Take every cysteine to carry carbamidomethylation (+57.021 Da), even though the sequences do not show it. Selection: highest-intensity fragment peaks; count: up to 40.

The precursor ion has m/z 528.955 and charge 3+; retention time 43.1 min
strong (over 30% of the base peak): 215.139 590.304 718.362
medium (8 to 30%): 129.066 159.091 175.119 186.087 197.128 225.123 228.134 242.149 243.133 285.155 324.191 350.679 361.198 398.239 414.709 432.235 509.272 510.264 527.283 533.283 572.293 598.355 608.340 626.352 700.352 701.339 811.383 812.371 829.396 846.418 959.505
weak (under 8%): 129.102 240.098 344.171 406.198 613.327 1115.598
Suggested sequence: EIVQGVLQQGTAWR
Reliability: almost certain
Mods: none; Monoisotopic mass: 1583.8420 Da; Backbone bonds with an ion: 11 of 13; Protein's organism: Homo sapiens; Measured neutral mass: 1583.843 Da
What each peak is: imm. W at 159.091; y1 at 175.119; int. QG at 186.087; a2 at 215.139; b2-18 at 225.123; int. VQ at 228.134; int. LQ at 242.149; b2 at 243.133; int. VQG at 285.155; b3-18 at 324.191; y2-17 at 344.171; y6-18^2+ at 350.679; y2 at 361.198; int. IVQG at 398.239; y7-18^2+ at 414.709; y3 at 432.235; b5-18 at 509.272; b5 at 527.283; y4 at 533.283; y5-18 at 572.293; y5 at 590.304; a6 at 598.355; b6-18 at 608.340; y11-18^2+ at 613.327; b6 at 626.352; y6-18 at 700.352; y6-17 at 701.339; y6 at 718.362; y7-17 at 829.396; y7 at 846.418; y8 at 959.505; y10 at 1115.598

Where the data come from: Sample: Homo sapiens. Protease used: trypsin. These are HCD spectra.